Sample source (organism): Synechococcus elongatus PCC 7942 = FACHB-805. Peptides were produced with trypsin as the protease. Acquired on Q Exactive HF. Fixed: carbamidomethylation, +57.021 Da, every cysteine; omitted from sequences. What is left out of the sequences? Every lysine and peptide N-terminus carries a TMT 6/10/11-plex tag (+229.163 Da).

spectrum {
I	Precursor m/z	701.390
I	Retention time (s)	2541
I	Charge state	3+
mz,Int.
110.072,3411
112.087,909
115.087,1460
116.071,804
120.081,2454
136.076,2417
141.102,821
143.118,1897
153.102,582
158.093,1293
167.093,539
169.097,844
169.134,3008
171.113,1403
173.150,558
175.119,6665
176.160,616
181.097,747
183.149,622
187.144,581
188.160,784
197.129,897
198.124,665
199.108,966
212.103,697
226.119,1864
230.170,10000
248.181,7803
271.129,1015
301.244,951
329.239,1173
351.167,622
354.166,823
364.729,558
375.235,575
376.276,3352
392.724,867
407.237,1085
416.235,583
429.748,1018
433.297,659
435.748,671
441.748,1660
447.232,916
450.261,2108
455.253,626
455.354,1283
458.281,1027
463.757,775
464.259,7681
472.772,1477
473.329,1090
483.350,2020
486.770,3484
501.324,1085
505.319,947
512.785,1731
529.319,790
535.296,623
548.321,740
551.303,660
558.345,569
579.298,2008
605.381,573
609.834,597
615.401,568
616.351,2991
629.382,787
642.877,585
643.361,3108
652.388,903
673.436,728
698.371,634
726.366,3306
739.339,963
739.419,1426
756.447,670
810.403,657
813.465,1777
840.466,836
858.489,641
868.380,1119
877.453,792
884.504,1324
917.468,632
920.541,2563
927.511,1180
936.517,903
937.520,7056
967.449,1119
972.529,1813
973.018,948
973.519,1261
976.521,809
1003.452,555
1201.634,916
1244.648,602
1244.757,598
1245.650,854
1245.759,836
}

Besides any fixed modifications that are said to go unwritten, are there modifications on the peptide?
Negative.

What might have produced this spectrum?
VEANIGAPQVAYRETVR (almost certain)

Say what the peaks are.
{"112.087": "Imm-R-NH3", "136.076": "Imm-Y", "158.093": "y1-NH3", "175.119": "y1", "230.170": "tag ion", "301.244": "a1", "329.239": "b1", "375.235": "y3", "458.281": "b2", "501.324": "a3", "529.319": "b3", "609.834": "y10(2+)", "643.361": "b4", "739.419": "b5-NH3", "756.447": "b5", "813.465": "b6", "877.453": "y7-NH3", "884.504": "b7", "976.521": "y8-NH3", "1201.634": "y10-NH3"}

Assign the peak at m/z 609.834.
For m/z 609.834, the assignment is y10(2+): the last 10 residues (PQVAYRETVR), charge 2+.

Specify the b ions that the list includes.
b1, b2, b3, b4, b5, b6 and b7.

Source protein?
Elongation factor G (fusA, Q31PV4), residues 471 to 487.

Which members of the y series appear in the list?
y1, y3 and y10.